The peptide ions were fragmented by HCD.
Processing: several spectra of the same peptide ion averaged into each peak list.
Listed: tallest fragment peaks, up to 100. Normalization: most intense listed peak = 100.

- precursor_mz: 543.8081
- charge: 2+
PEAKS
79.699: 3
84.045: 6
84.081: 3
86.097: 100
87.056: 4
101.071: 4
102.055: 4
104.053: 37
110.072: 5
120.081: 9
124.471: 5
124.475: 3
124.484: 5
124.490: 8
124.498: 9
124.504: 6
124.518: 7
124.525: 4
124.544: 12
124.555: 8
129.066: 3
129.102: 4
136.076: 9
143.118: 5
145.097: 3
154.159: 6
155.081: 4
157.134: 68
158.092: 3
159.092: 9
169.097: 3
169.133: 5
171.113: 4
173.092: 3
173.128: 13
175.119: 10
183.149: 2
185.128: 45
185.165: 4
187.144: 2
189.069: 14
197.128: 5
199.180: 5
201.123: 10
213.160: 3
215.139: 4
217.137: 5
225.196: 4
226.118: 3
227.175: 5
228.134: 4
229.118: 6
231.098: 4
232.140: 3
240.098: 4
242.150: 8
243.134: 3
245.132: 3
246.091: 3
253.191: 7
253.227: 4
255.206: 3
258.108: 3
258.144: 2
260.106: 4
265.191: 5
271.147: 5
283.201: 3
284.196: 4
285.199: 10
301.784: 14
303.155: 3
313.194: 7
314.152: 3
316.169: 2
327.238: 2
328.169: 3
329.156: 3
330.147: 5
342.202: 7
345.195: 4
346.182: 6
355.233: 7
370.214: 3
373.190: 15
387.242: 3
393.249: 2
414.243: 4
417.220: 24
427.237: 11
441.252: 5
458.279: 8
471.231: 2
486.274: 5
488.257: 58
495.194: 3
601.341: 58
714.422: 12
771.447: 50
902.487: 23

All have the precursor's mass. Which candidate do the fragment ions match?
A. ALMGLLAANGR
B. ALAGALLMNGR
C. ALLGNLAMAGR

ALMGLLAANGR, listed as A.

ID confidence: secure, 99%
Labelled peaks: 86.10 Imm-L/I; 87.06 Imm-N; 104.05 Imm-M; 143.12 int(GL-CO); 157.13 a2; 158.09 y1-NH3; 171.11 int(GL); 175.12 y1; 185.13 b2; 189.07 int(MG); 199.18 int(LL-CO); 217.14 int(LM-CO); 227.18 int(LL); 232.14 y2; 245.13 int(LM); 284.20 int(GLL); 316.17 b3; 328.17 y3-H2O; 329.16 y3-NH3; 345.20 a4; 346.18 y3; 355.23 int(GLLA); 370.21 int(LAAN); 373.19 b4; 417.22 y4; 458.28 a5; 471.23 y5-NH3; 486.27 b5; 488.26 y5; 601.34 y6; 714.42 y7; 771.45 y8; 902.49 y9